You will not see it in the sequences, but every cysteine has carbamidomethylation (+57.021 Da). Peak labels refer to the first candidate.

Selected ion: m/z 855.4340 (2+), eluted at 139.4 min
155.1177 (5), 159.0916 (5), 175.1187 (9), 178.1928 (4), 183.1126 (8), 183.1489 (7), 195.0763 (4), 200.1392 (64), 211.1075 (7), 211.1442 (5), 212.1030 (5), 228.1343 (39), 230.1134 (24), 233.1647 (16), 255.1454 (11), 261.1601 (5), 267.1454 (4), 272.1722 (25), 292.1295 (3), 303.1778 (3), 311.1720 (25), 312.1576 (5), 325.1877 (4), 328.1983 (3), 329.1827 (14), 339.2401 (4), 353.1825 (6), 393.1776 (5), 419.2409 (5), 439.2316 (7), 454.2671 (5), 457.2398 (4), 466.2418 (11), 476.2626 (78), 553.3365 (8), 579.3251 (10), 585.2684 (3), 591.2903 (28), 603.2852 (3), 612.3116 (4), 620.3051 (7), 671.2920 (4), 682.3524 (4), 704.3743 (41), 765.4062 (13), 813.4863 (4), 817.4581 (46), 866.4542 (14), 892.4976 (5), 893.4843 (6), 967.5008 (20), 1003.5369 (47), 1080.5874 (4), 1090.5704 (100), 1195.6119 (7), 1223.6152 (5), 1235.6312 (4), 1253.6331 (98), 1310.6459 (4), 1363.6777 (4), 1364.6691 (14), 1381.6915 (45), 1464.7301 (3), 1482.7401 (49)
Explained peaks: {"y1": 175.1187, "y2": 272.1722, "y3": 419.2409, "y4": 476.2626, "y5": 591.2903, "y6": 704.3743, "y7": 817.4581, "y8": 1003.5369, "y9": 1090.5704, "y10": 1253.6331, "y11": 1381.6915, "y12": 1482.7401, "b2": 228.1343, "b3": 329.1827, "b4": 457.2398, "b5": 620.3051, "y2-NH3": 255.1454, "y10-H2O": 1235.6312, "y11-H2O": 1363.6777, "y11-NH3": 1364.6691, "y12-H2O": 1464.7301, "b2-NH3": 211.1075, "b3-H2O": 311.1720, "b3-NH3": 312.1576, "b4-H2O": 439.2316, "a2": 200.1392, "int TQ-H2O": 212.1030, "int TQ": 230.1134, "int QY": 292.1295, "int TQY": 393.1776, "Imm-W": 159.0916}
First choice: NLTQYSWLLDGFPR
Match confidence: 99%
Modifications: none | Monoisotopic mass: 1708.8573 Da | Precursor mass error: -2.3 ppm | Cleavages seen: 12 of 13 | Protein's organism: Homo sapiens | Neutral mass: 1708.853 Da | Residues the ladder does not order: N1-L2

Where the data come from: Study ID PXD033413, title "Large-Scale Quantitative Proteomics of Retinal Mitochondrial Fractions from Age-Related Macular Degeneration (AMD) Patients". organism=Homo sapiens. Recorded for this sample: material: retinal pigment epithelium, organelle-enriched fraction; clinical group: early AMD (Minnesota Grading System stage 2). The digestion used trypsin. Instrument for these spectra: Orbitrap Fusion Lumos.